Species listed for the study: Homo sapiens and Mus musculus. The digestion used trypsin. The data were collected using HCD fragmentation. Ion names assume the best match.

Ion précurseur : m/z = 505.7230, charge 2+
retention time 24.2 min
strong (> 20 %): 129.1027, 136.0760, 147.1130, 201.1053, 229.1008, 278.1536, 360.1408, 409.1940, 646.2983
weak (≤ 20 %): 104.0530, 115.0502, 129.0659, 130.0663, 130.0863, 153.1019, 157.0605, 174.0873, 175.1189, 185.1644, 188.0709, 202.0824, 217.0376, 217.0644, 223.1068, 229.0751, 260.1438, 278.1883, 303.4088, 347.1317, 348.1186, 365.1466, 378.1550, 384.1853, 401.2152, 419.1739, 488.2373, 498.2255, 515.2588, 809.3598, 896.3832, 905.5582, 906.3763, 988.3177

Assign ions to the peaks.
{"175.1189": "y1+", "401.2152": "y3+", "515.2588": "y4+", "646.2983": "y5+", "809.3598": "y6+", "896.3832": "y7+", "202.0824": "b2+", "365.1466": "b3+", "384.1853": "y3-NH3+", "498.2255": "y4-NH3+", "347.1317": "b3-H2O+", "348.1186": "b3-NH3+", "174.0873": "a2+", "104.0530": "immonium M", "136.0760": "immonium Y"}

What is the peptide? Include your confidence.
{"NSYMNPER": 0.99}

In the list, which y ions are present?
y1, y3, y4, y5, y6 and y7.

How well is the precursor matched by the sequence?
The error is +2.7 ppm relative to the theoretical m/z of 505.7216.